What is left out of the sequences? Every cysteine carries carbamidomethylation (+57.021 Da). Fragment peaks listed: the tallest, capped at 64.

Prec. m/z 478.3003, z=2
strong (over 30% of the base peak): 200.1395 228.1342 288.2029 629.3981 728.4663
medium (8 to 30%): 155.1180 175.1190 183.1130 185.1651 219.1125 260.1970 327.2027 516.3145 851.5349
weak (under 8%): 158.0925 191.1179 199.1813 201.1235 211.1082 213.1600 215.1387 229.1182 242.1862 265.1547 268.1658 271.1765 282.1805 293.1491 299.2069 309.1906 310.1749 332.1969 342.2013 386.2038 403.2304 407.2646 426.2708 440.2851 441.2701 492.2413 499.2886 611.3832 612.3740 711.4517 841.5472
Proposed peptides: {"NLVIIDLR": "99%"}
Calculated monoisotopic mass: 954.5862 Da; Protein match: Sulfurtransferase (rhdA2, O67668); Residues: 35-42
Matched peaks:
- 158.0925: y1-NH3
- 175.1190: y1
- 185.1651: internal LV-CO
- 200.1395: a2
- 201.1235: internal ID-CO
- 211.1082: b2-NH3
- 213.1600: internal LV
- 228.1342: b2
- 229.1182: internal ID
- 271.1765: y2-NH3
- 288.2029: y2
- 299.2069: a3
- 309.1906: b3-H2O
- 310.1749: b3-NH3
- 327.2027: b3
- 342.2013: internal IID
- 386.2038: y3-NH3
- 403.2304: y3
- 440.2851: b4
- 441.2701: internal VIID
- 499.2886: y4-NH3
- 516.3145: y4
- 611.3832: y5-H2O
- 612.3740: y5-NH3
- 629.3981: y5
- 728.4663: y6
- 841.5472: y7

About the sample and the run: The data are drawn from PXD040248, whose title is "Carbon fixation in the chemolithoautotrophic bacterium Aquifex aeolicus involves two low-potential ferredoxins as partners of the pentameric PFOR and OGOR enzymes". This sample is of Aquifex aeolicus origin. Sample details: strain: VF5; material: cells; medium: SME mineral medium with thiosulfate under H2/CO2; time: late exponential phase; extract: total protein extract (5% SDS), S-Trap digestion. Proteolysis: trypsin. MS2 spectra: HCD, acquired on Q Exactive.